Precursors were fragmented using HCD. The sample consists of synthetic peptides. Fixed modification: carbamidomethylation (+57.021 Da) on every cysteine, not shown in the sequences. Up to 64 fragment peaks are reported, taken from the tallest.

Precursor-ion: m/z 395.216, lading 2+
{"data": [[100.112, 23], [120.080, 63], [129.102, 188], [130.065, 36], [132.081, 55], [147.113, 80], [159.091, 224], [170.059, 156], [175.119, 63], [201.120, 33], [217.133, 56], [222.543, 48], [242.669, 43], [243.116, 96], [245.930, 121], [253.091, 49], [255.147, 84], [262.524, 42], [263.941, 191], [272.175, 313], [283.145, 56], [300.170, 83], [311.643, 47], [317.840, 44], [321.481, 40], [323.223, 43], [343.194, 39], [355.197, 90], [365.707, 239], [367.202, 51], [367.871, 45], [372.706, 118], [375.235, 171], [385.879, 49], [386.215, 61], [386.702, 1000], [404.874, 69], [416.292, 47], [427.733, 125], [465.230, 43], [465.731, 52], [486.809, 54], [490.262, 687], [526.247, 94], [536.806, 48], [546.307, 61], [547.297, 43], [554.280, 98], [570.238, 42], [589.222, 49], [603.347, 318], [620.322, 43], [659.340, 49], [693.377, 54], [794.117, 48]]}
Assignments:
ion	m/z
imm(W)	159.091
y1	175.119
a2	272.175
b2	300.170
y3	375.235
precursor-H2O++	386.215
precursor-NH3++	386.702
y4	490.262
y5	603.347
Peptide matches: {"WLDLSR": "90%"}
Elemental formula: C36H56N10O10; Calculated mass: 788.4181 Da; Intensity explained: 47%; Observed mass: 788.417 Da